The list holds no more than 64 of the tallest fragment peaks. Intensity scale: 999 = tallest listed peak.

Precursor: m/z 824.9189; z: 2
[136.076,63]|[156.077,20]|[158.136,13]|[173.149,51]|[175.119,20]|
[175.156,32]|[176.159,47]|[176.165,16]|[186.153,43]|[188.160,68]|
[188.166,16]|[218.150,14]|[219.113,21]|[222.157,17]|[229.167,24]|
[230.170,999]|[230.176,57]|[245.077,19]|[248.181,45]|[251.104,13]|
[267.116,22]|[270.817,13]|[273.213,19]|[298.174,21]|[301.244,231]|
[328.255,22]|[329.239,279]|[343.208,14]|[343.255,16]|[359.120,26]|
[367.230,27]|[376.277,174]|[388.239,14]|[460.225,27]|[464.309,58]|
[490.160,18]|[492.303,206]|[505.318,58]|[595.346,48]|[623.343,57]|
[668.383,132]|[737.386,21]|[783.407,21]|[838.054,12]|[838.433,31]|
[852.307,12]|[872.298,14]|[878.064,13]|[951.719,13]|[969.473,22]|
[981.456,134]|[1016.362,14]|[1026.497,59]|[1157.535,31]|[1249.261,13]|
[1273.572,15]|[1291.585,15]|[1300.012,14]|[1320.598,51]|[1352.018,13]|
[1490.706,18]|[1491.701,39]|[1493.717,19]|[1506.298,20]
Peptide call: (+229.16)-VYMGGEDYEK(+229.16)
Estimated probability: 99%
Intensity explained: 73%
Bonds covered: 9 of 9
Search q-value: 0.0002
Precursor neutral mass: 1647.823 Da
Residues whose order the peaks leave open: none
Ions assigned:
[136.076,63] imm. Y|[156.077,20] none|[158.136,13] none|[173.149,51] none|[175.119,20] none|
[175.156,32] none|[176.159,47] none|[176.165,16] none|[186.153,43] none|[188.160,68] none|
[188.166,16] none|[218.150,14] none|[219.113,21] none|[222.157,17] none|[229.167,24] none|
[230.170,999] whole tag|[230.176,57] none|[245.077,19] int ED|[248.181,45] none|[251.104,13] none|
[267.116,22] none|[270.817,13] none|[273.213,19] none|[298.174,21] none|[301.244,231] a1|
[328.255,22] none|[329.239,279] b1|[343.208,14] none|[343.255,16] none|[359.120,26] int GGED|
[367.230,27] none|[376.277,174] y1|[388.239,14] none|[460.225,27] none|[464.309,58] a2|
[490.160,18] none|[492.303,206] b2|[505.318,58] y2|[595.346,48] a3|[623.343,57] b3|
[668.383,132] y3|[737.386,21] b5|[783.407,21] y4|[838.054,12] none|[838.433,31] none|
[852.307,12] none|[872.298,14] none|[878.064,13] none|[951.719,13] none|[969.473,22] y6|
[981.456,134] b7|[1016.362,14] none|[1026.497,59] y7|[1157.535,31] y8|[1249.261,13] none|
[1273.572,15] b9|[1291.585,15] none|[1300.012,14] none|[1320.598,51] y9|[1352.018,13] none|
[1490.706,18] none|[1491.701,39] none|[1493.717,19] none|[1506.298,20] none

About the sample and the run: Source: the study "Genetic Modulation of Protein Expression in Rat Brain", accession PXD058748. The sample derives from Rattus norvegicus. Peptides were produced with trypsin as the protease. Instrument and fragmentation method: Orbitrap Fusion, HCD.